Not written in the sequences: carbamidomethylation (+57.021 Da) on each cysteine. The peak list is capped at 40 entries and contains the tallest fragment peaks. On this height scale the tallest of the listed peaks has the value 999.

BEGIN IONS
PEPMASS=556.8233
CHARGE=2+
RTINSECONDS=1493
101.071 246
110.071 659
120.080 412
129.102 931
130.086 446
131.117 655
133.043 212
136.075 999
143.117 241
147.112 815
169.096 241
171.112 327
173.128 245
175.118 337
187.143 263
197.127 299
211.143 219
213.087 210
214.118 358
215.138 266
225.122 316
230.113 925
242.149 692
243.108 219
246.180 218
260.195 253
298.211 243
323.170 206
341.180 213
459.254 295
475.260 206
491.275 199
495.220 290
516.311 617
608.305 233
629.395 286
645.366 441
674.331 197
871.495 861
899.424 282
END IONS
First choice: LQNQIGNVVK
Est. probability: 0.99
Also possible: none found
Modifications: none | Theoretical neutral mass: 1111.6350 Da | Intensity explained: 35% | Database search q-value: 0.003 | Neutral mass: 1111.632 Da | Peptide ends: one end was not made by the enzyme
Explained peaks:
101.071,Q immonium
129.102,y1-H2O
130.086,y1-NH3
147.112,y1
225.122,b2-NH3
242.149,b2
246.180,y2
516.311,y5
629.395,y6
871.495,y8

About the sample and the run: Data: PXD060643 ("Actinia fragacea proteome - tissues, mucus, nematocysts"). Material from Actinia fragacea was analysed. Sample details: extract: SDT buffer protein extract, trypsin digest. Protein digestion was performed with trypsin. Spectra were recorded on Q Exactive HF using HCD fragmentation.